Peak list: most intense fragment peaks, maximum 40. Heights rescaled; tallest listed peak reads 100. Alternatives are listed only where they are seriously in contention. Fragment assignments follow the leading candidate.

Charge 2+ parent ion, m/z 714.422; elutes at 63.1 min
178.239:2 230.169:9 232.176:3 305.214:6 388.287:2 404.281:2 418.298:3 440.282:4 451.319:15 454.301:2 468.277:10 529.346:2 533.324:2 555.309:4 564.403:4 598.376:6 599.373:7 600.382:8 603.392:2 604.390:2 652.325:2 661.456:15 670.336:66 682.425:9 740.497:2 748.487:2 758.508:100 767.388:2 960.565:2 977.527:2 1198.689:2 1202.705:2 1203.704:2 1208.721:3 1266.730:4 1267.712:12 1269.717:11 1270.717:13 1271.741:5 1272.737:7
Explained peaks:
| m/z | ion |
|---|---|
| 451.319 | y1 +K[+304.2071] |
| 564.403 | y2 +L |
| 661.456 | y3 +P |
| 758.508 | y4 +P |
| 960.565 | y6 +SD |
| 468.277 | b1 +[+304.2071]-Y |
| 555.309 | b2 +S |
| 670.336 | b3 +D |
| 767.388 | b4 +P |
| 977.527 | b6 +PL |
| 740.497 | y4-H2O |
| 652.325 | b3-H2O |
| 440.282 | a1 |
| 305.214 | intact tag |
Putative peptide: [+304.2071]-YSDPPLK[+304.2071] - 99%
Elemental formula: C54[13C]14H108N10[15N]4O18; Share of listed intensity explained: 65%; Protein match: Heterogeneous nuclear ribonucleoprotein F (HNRNPF, P52597); Precursor neutral mass: 1426.829 Da; Residues whose order the peaks leave open: none

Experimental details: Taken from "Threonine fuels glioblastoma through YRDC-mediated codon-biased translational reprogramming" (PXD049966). Source species: Homo sapiens. Experimental condition: strain: GSC456; material: glioblastoma stem cells; health: glioblastoma; fraction: 04. Digest: trypsin. Run on Orbitrap Fusion Lumos, fragmented with HCD.